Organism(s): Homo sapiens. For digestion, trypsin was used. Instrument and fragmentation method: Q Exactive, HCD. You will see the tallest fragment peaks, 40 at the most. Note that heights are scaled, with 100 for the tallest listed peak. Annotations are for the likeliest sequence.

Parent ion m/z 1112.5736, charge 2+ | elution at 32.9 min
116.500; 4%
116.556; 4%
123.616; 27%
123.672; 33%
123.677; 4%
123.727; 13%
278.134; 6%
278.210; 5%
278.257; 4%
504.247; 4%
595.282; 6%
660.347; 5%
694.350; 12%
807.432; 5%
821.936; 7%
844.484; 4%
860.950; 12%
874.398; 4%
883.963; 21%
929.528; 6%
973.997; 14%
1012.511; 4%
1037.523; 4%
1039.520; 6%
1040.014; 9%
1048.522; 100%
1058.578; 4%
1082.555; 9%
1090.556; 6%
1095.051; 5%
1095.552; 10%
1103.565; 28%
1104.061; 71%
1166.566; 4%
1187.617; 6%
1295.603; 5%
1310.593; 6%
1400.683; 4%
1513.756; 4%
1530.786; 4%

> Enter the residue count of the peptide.
19 amino acid residues.

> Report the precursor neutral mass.
2223.133 Da, calculated as (m/z − 1.00728) × 2.

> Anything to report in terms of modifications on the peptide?
No, none to report.

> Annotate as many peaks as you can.
mz,ion
504.247,y4
595.282,b6
660.347,y5
694.350,b7
807.432,b8
860.950,b15^2+
883.963,y14^2+
929.528,y7
973.997,b17^2+
1012.511,y17^2+
1037.523,b10
1039.520,b18^2+
1040.014,b18^2+ M+1
1058.578,y8
1103.565,parent-18^2+
1104.061,parent-17^2+
1166.566,b11
1187.617,y9
1295.603,b12
1400.683,y11-17
1513.756,y12-17
1530.786,y12

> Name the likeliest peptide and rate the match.
SLGAEHVITEEELRRPEMK
Assignment confidence: 99%

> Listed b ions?
b6, b7, b8, b10, b11, b12, b15, b17 and b18.